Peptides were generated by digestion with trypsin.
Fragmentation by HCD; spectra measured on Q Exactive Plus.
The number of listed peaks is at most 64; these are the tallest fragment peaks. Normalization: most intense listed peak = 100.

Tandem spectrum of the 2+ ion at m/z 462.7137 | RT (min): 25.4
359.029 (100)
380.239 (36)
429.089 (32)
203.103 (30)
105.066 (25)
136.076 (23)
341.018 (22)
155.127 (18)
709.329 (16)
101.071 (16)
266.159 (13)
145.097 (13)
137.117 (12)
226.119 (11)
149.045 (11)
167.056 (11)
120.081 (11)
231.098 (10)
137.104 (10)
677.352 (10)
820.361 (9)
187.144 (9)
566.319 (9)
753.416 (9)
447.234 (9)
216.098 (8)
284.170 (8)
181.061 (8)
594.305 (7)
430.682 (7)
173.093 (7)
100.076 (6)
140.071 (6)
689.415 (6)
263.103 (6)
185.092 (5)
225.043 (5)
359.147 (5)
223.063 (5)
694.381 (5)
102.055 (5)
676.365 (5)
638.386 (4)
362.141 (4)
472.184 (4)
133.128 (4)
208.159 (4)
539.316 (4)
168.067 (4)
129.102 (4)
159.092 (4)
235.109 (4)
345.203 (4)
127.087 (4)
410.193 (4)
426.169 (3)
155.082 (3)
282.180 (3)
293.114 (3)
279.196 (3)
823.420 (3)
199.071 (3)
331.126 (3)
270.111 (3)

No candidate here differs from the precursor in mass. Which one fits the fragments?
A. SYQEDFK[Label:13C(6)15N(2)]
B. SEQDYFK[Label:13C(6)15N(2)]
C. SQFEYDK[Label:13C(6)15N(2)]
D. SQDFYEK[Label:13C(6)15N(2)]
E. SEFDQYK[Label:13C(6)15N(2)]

D
b and y ions matched to peaks: 1 for A, 1 for B, 3 for C, 7 for D and 1 for E.

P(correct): 99%
Peaks accounted for: 101.071 = immonium Q, 102.055 = immonium E, 120.081 = immonium F, 136.076 = immonium Y, 137.117 = y1-H2O, 155.127 = y1, 199.071 = b2-NH3, 216.098 = b2, 266.159 = y2-H2O, 284.170 = y2, 331.126 = b3, 410.193 = y6-H2O(2+), 426.169 = int DFY, 447.234 = y3, 594.305 = y4, 709.329 = y5, 820.361 = y6-NH3